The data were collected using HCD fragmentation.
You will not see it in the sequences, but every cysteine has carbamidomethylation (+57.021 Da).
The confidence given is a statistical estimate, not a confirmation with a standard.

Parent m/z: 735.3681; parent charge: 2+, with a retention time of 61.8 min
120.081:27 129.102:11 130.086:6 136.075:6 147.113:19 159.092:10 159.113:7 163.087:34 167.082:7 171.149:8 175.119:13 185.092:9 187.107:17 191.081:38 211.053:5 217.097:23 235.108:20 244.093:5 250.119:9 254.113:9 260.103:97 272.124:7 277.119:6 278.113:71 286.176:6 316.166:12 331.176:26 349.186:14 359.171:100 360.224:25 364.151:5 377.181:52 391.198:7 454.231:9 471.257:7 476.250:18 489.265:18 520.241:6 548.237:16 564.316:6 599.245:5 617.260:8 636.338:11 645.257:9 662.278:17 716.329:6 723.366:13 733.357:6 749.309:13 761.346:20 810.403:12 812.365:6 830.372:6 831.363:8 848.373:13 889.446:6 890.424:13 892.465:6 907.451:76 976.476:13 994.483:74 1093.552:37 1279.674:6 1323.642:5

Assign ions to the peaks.
359.171 b3-H2O, 260.103 b2-H2O, 907.451 y8, 994.483 y9, 278.113 b2, 377.181 b3, 191.081 b1, 1093.552 y10, 163.087 a1, 120.081 immonium F, 360.224 y3, 217.097 SF-H2O internal, 235.108 SF internal, 147.113 y1, 476.250 b4, 489.265 y4, 187.107 SV internal, 662.278 PSSFEN internal, 548.237 PSSFE internal, 349.186 a3, 723.366 y6, 890.424 y8-NH3, 976.476 y9-H2O, 810.403 y7, 636.338 y5, 129.102 y1-H2O, 185.092 SP internal, 254.113 SPS-H2O internal, 454.231 y8(2+), 250.119 a2, 471.257 y4-H2O, 272.124 SPS internal, 167.082 SP-H2O internal, 159.113 SV-CO internal, 277.119 FE internal, 286.176 SVV internal, 889.446 y8-H2O, 130.086 y1-NH3, 364.151 SFE internal, 244.093 EN internal

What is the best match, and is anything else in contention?
(carb)-FSVVSPSSFENVK
Confidence: confident, 99%

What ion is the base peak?
The ion observed at m/z 359.171 is b3-H2O. It represents the first 3 residues (FSV), charge 1+ after loss of water.